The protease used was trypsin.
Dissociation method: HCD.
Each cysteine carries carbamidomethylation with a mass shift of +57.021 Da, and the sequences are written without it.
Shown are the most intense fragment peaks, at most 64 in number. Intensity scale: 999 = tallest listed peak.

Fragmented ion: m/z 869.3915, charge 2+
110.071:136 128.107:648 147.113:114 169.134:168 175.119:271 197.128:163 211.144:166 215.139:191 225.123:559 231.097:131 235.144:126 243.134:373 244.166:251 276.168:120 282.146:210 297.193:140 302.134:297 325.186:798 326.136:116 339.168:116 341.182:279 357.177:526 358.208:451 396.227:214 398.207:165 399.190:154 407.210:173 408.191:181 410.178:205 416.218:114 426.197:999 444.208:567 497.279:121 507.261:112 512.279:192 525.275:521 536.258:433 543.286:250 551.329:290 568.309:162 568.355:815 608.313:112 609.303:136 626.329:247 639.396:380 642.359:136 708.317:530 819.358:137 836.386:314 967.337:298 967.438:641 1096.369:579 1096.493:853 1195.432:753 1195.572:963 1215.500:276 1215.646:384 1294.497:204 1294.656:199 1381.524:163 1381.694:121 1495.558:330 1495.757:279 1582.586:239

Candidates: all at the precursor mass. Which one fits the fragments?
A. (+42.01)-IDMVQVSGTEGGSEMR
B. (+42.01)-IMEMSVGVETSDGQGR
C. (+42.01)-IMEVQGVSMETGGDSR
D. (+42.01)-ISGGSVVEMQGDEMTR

Chosen: D ((+42.01)-ISGGSVVEMQGDEMTR).

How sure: 0.99
Fragment annotation: b5-H2O 426.197, a1 128.107, b5 444.208, b2-H2O 225.123, b4 357.177, b6-H2O 525.275, y4 536.258, b2 243.134, y1 175.119, b6 543.286, b3-H2O 282.146, a2 215.139, y3 407.210, y2 276.168, b4-H2O 339.168, a5 416.218